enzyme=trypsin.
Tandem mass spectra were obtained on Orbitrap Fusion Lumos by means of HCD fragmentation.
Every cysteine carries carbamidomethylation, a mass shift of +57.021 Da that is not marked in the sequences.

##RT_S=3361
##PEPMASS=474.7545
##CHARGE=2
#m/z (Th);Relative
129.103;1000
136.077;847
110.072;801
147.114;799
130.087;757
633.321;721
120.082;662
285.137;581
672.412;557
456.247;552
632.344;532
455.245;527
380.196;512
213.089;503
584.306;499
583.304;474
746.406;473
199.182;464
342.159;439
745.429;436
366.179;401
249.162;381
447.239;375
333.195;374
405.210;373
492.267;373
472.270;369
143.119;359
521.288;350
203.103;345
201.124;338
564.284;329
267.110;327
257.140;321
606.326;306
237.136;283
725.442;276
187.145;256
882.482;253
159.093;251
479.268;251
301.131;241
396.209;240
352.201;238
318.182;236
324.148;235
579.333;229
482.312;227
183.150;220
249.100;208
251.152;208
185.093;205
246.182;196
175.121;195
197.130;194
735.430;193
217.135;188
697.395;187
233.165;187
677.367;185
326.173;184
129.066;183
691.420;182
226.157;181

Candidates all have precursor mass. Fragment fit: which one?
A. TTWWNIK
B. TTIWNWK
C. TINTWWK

B, TTIWNWK. Matching the b and y ions to the spectrum gives 3 for A, 6 for B and 2 for C.

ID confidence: 98%
Labelled peaks:
y1-18 129.103
y1-17 130.087
y1 147.114
immonium W 159.093
b2-18 185.093
b2 203.103
y2 333.195
y3 447.239
y4 633.321
y5 746.406